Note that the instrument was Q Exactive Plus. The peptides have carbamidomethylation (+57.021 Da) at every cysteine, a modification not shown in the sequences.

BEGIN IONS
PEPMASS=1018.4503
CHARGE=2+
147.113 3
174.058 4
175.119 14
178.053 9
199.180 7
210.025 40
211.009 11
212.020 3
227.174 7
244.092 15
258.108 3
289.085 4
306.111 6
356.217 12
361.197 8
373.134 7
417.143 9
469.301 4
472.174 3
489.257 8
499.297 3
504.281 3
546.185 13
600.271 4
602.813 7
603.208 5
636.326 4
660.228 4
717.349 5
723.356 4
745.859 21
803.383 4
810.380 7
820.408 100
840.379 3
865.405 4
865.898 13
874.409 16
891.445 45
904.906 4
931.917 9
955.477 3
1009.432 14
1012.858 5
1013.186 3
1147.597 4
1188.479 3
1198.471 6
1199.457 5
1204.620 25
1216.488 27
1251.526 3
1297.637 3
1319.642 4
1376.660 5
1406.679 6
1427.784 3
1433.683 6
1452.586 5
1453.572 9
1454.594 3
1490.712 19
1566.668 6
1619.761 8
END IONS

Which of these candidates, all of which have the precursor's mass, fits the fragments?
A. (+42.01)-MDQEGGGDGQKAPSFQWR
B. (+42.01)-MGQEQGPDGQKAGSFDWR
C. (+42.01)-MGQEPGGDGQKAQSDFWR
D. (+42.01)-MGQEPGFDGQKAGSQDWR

Answer: A
b and y ions matched to peaks: 27 for A, 5 for B, 5 for C and 4 for D.

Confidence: high, 99%
Assigned peaks:
  175.119 y1
  361.197 y2
  489.257 y3
  636.326 y4
  723.356 y5
  820.408 y6
  891.445 y7
  1147.597 y9
  1204.620 y10
  602.813 y10(2+)
  1319.642 y11
  1376.660 y12
  1433.683 y13
  717.349 y13(2+)
  1490.712 y14
  745.859 y14(2+)
  1619.761 y15
  810.380 y15(2+)
  874.409 y16(2+)
  931.917 y17(2+)
  174.058 b1
  289.085 b2
  417.143 b3
  546.185 b4
  603.208 b5
  660.228 b6
  1216.488 b12
  803.383 y6-17
  865.405 y16-18(2+)
  865.898 y16-17(2+)
  1198.471 b12-18
  1199.457 b12-17
  1188.479 a12
  244.092 int(DQ)
  258.108 int(QE)
  373.134 int(DQE)